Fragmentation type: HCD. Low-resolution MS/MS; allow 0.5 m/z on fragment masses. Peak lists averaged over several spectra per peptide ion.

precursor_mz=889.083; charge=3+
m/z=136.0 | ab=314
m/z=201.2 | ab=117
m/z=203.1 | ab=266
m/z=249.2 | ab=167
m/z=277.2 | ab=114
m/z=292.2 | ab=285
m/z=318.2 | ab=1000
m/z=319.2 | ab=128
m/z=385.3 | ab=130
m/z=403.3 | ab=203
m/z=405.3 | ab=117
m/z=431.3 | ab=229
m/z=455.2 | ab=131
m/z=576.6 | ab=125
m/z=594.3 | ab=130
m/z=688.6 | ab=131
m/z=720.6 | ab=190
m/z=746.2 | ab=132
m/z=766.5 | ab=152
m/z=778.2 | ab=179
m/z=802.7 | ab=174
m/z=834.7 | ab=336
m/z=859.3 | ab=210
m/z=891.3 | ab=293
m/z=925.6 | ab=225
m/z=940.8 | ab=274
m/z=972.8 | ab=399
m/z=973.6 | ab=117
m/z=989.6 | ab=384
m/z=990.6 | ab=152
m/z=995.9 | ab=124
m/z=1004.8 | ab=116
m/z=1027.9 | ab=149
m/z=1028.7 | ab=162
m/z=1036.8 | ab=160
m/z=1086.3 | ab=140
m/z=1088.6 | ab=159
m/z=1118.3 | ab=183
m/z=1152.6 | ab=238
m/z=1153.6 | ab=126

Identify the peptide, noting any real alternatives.
SDDLYQYILDTSVYPREPESM(+15.99)K
Assignment confidence: 0.99

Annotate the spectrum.
136.0 (immonium Y) | 203.1 (b2) | 277.2 (y2-NH3) | 318.2 (b3) | 403.3 (a4) | 431.3 (b4) | 594.3 (b5) | 720.6 (y12^2) | 778.2 (y13^2) | 834.7 (y14^2) | 891.3 (y15^2) | 972.8 (y16^2) | 989.6 (y8) | 990.6 (y8+i) | 1036.8 (y17^2) | 1118.3 (y18^2) | 1152.6 (y9) | 1153.6 (y9+i)

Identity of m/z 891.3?
m/z 891.3 is y15^2: the last 15 residues (ILDTSVYPREPESMK), charge 2+.